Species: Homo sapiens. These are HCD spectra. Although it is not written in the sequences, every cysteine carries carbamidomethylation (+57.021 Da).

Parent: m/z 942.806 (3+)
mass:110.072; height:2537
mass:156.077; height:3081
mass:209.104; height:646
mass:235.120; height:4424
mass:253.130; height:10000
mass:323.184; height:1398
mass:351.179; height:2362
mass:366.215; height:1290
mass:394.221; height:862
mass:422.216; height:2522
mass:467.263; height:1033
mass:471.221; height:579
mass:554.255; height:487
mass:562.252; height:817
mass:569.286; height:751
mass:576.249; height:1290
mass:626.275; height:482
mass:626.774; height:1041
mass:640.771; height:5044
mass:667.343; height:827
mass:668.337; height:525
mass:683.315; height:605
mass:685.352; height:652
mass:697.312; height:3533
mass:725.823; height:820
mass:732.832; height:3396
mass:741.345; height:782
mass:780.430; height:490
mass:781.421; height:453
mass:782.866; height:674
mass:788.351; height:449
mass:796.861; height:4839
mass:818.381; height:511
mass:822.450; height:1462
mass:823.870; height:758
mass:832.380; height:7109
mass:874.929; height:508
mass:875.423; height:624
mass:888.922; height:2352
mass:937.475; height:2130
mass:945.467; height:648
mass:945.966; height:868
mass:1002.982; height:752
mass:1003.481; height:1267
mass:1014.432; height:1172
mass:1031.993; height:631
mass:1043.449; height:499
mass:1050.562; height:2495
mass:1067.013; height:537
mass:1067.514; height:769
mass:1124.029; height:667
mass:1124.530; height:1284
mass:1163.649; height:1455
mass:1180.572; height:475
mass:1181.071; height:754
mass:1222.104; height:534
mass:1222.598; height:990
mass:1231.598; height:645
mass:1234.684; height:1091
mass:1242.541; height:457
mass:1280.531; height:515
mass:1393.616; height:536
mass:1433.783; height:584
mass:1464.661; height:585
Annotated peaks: 156.08 y1+ +H; 253.13 y2+ +P; 366.22 y3+ +L; 467.26 y4+ +T; 822.45 y8+; 937.48 y9+ +D; 1050.56 y10+ +I; 1163.65 y11+ +I; 1234.68 y12+ +A; 1433.78 y14+ +AQ; 351.18 b4+; 422.22 b5+ +A; 569.29 b6+ +F; 1014.43 b10+; 576.25 b11++ +H; 1280.53 b12+ +E; 640.77 b12++; 1393.62 b13+ +L; 697.31 b13++; 1464.66 b14+ +A; 732.83 b14++; 796.86 b15++ +Q; 832.38 b16++ +A; 888.92 b17++ +I; 945.47 b18++ +I; 1002.98 b19++ +D; 1067.01 b21++ +GA; 1124.03 b22++ +N; 1180.57 b23++ +I; 235.12 y2-H2O+; 788.35 b15-NH3++; 823.87 b16-NH3++; 323.18 a4+; 394.22 a5+; 209.10 AH internal; 110.07 immonium H; 945.97 b18++ iso1; 1003.48 b19++ iso1; 1067.51 b21++ iso1; 1124.53 b22++ iso1; 1181.07 b23++ iso1
Proposed sequence: AAAHAFESNDHELAQAIIDGANITLPH (almost certain, 99%)
Mods: none | Matched intensity: 84% | Bond coverage: 19 of 26 | Protein match: Ubiquitin domain-containing protein 2 (UBTD2, Q8WUN7) | Residues: 76-102 | Organism: Homo sapiens | Order not shown by the fragments: A1-H4, E7-D10, G20-A21